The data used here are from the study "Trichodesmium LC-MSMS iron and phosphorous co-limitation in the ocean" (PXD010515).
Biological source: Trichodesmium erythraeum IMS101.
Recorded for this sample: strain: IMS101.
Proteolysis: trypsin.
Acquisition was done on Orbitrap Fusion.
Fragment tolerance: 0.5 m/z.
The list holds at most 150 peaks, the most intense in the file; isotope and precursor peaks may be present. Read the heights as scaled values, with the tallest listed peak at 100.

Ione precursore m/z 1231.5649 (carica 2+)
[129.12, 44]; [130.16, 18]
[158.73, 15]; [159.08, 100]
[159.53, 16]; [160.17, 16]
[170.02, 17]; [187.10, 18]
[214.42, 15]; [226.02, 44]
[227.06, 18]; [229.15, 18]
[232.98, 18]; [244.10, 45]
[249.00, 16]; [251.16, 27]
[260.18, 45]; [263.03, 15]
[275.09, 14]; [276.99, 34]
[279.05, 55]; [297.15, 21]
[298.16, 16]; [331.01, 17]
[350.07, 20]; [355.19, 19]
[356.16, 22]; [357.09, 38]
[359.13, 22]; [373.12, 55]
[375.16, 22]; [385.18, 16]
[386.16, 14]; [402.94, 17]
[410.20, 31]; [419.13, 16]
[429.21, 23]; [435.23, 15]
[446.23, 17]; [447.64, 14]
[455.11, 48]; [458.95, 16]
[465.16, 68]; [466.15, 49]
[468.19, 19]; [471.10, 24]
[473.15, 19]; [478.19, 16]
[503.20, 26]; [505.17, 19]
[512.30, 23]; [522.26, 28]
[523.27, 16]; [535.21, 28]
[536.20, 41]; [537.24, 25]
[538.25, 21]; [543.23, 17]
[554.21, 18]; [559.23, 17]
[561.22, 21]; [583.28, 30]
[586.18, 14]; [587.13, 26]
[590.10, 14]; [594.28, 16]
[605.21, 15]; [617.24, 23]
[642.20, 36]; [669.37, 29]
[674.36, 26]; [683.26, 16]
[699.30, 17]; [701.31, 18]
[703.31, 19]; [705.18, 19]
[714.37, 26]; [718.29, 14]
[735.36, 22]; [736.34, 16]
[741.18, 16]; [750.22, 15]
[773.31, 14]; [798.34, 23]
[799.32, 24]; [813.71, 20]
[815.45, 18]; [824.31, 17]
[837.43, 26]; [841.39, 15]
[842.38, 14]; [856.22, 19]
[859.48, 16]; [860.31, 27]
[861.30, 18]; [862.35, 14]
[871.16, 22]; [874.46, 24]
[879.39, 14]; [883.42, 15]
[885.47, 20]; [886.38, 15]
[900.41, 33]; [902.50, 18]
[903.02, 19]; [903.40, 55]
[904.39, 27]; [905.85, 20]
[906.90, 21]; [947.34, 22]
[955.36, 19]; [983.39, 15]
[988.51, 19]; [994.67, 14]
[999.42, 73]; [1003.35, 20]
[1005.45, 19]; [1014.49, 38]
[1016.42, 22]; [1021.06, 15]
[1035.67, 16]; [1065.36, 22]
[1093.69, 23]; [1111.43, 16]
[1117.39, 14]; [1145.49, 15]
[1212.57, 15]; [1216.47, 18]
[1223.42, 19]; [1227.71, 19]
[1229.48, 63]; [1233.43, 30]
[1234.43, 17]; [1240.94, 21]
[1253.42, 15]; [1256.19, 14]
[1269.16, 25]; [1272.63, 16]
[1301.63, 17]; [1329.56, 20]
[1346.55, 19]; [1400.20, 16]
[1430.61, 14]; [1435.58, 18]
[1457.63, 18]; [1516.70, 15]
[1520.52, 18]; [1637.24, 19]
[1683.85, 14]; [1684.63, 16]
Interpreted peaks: 260.18: y2 +LK, 375.16: y3 +D, 522.26: y4 +F, 669.37: y5 +F, 798.34: y6 +E, 885.47: y7 +S, 999.42: y8 +N, 1229.48: y10 +MV, 1457.63: y12 +EV, 1683.85: y14 +PE, 279.05: b2 +DY, 465.16: b3 +W, 536.20: b4 +A, 1005.45: b8, 129.12: y1-H2O, 1212.57: y10-NH3, 1117.39: b9-NH3, 1216.47: b10-NH3, 1346.55: b11-H2O, 251.16: a2, 159.08: imm(W)
Possible identities:
1. DYWADKPEEVMVNSEFFDLK (confidence 99%)
Chemical formula: C113H160N24O36S
Intensity explained: 22%
Bonds covered: 13 of 19
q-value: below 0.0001
Observed mass: 2461.115 Da